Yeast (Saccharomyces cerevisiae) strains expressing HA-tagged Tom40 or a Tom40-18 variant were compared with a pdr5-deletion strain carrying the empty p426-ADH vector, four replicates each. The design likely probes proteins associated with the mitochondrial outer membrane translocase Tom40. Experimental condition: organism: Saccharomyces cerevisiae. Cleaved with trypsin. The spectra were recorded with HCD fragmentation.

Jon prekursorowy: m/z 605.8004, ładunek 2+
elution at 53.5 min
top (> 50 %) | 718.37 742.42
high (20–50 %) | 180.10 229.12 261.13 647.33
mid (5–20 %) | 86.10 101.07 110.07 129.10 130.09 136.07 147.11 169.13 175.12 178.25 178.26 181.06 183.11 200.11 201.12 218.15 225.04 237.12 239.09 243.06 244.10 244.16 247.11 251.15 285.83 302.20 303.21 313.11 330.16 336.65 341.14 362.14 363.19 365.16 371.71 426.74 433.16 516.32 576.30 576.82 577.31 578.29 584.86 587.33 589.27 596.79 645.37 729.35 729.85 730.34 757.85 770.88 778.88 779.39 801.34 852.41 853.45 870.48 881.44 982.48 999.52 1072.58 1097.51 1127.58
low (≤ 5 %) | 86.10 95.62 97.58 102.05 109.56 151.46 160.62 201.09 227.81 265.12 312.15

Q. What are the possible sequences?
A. LDTYAAGSTSPK (0.99)

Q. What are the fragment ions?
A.
147.11 y1 +K
244.16 y2 +P
576.30 y6
647.33 y7 +A
718.37 y8 +A
881.44 y9 +Y
982.48 y10 +T
1097.51 y11 +D
229.12 b2 +LD
330.16 b3 +T
129.10 y1-18
130.09 y1-17
312.15 b3-18
201.12 a2
596.79 p-18^2
86.10 Imm-L/I
136.07 Imm-Y

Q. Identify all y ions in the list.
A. y1, y2, y6, y7, y8, y9, y10 and y11.

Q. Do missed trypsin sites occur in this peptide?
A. No.